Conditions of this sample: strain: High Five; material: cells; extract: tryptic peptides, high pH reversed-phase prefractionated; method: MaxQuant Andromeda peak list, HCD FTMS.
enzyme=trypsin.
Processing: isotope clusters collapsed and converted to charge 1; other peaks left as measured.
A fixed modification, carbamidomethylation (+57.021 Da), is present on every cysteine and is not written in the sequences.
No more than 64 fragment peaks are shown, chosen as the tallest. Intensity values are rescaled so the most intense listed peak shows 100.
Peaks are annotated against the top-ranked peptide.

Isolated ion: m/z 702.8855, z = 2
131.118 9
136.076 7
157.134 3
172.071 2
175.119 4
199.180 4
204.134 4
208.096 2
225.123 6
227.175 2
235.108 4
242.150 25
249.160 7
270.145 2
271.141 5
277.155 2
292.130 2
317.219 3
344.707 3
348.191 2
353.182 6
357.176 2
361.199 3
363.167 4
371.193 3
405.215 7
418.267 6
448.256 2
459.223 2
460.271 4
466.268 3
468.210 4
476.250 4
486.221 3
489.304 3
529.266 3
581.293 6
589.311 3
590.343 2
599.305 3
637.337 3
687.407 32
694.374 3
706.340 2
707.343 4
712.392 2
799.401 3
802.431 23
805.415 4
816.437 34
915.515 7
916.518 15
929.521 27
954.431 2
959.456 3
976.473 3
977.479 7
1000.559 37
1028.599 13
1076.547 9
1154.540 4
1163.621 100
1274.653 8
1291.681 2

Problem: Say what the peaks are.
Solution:
175.12: y1 +R
361.20: y2 +W
460.27: y3 +V
589.31: y4 +E
816.44: y6 +LN
929.52: y7 +I
1000.56: y8 +A
1163.62: y9 +Y
1291.68: y10 +Q
242.15: b2 +IQ
405.22: b3 +Y
476.25: b4 +A
1274.65: y10-NH3
637.34: y10-H2O++
225.12: b2-NH3
459.22: b4-NH3
448.26: a4
694.37: parent-NH3++
199.18: int. IL-CO
227.18: int. IL
235.11: int. YA
292.13: int. QY
348.19: int. YAI
357.18: int. LNE
363.17: int. QYA
136.08: imm Y

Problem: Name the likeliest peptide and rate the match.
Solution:
1. IQYAILNEVWR: 99%

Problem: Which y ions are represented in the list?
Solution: y1, y2, y3, y4, y6, y7, y8, y9 and y10.

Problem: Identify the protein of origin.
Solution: Lambda-crystallin homolog (LOC113502390, A0A7E5WGB0, Trichoplusia ni), residues 198 to 208.